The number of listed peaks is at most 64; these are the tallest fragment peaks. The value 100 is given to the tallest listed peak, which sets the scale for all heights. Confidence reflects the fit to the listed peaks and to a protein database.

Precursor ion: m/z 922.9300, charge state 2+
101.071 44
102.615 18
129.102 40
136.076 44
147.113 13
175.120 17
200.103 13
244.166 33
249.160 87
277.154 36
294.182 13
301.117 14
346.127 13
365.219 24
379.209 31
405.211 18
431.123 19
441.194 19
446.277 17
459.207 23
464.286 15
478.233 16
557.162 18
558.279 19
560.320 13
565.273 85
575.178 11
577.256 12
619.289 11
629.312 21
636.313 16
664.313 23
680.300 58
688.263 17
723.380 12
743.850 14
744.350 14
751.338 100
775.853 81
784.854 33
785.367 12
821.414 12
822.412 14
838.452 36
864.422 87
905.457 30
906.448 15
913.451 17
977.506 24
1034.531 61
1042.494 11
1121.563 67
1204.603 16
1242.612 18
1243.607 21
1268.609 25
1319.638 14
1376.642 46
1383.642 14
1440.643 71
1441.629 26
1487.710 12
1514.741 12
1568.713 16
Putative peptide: YIQGDM(ox)SGLLADGEGFR
Certainty: 99%
Close rivals: nothing close
Formula: C79H121N21O28S; Precursor error: +2.4 ppm; Bond coverage: 12 of 16; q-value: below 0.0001; Protein match: Succinate dehydrogenase (Or fumarate reductase) cytochrome b subunit, b558 family (Celly_1406, F0RHW9); Location: 133-149; Protein's organism: Cellulophaga lytica; Stretches of unproven order: Y1-I2, G4-D5, G13-E14, G15-F16
Marked peaks: Imm-Q 101.071 | Imm-Y 136.076 | y1 175.120 | a2 249.160 | b2 277.154 | internal-QGD 301.117 | y3 379.209 | b3 405.211 | y5 565.273 | b5 577.256 | y6 680.300 | y7 751.338 | y15-H2O++ 775.853 | y15++ 784.854 | y8 864.422 | y9 977.506 | y10 1034.531 | y11 1121.563 | y12-CH4SO 1204.603 | y14-CH4SO 1376.642 | y14 1440.643 | y15 1568.713

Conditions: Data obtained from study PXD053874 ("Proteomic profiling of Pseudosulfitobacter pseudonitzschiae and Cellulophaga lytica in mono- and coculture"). The study's record names Cellulophaga lytica and Pseudosulfitobacter pseudonitzschiae. The proteins underwent trypsin digestion. Note that the data were acquired on Orbitrap Exploris 480 with HCD fragmentation.